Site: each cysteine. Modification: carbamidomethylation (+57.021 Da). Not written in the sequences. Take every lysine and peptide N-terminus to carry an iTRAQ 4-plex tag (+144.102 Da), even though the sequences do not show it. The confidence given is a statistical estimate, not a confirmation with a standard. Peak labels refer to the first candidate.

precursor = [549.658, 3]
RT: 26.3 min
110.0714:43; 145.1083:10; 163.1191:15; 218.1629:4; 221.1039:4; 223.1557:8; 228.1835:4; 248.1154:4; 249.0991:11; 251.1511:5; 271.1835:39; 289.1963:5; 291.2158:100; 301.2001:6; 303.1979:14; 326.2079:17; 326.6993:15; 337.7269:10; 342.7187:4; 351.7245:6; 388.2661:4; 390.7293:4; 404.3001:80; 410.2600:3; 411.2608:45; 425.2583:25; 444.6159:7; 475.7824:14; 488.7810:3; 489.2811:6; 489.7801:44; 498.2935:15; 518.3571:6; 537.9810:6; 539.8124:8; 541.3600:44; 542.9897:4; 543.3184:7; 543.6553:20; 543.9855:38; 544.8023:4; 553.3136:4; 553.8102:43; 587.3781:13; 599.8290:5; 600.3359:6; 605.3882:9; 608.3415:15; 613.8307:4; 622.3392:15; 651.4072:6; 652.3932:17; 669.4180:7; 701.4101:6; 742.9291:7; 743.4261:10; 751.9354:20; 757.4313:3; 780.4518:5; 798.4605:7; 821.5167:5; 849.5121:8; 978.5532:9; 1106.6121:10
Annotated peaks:
- y1 +K, 291.2158
- y2 +I, 404.3001
- y3 +H, 541.3600
- y3(2+), 271.1835
- y4 +Q, 669.4180
- y5 +E, 798.4605
- y9(2+), 701.4101
- b2 +TK, 518.3571
- b3 +S, 605.3882
- b3(2+), 303.1979
- b4(2+) +P, 351.7245
- b5 +F, 849.5121
- b5(2+), 425.2583
- b6 +E, 978.5532
- b6(2+), 489.7801
- b7 +Q, 1106.6121
- b7(2+), 553.8102
- b8(2+) +H, 622.3392
- y4-H2O, 651.4072
- y4-NH3, 652.3932
- y4-NH3(2+), 326.6993
- y5-H2O, 780.4518
- y5-H2O(2+), 390.7293
- b3-H2O, 587.3781
- b4-H2O(2+), 342.7187
- b7-H2O(2+), 544.8023
- b8-NH3(2+), 613.8307
- a1, 218.1629
- a5, 821.5167
- parent-H2O(3+), 543.6553
- parent-NH3(3+), 543.9855
- internal HI-CO, 223.1557
- internal HI, 251.1511
- Imm-H, 110.0714
- tag ion, 145.1083
Rank 1: TKSPFEQHIK
Chance of being right: 99%
Also possible: none
PTMs: only the fixed ones
Molecular formula: C67[13C]9H123N18[15N]3O19
Explained intensity: 72%
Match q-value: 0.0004
From protein: Protein FAM3C (FAM3C, Q92520)
Measured neutral mass: 1645.952 Da

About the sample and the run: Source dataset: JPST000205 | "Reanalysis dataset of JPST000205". Sample species: Homo sapiens. Recorded for this sample: strain: HCT116; material: cells; health: colorectal cancer; itraq mix: metastatic clone (116, 117) vs non-metastatic parent clone (114, 115). Digestion enzyme: trypsin. The peptides were measured on LTQ Orbitrap Velos.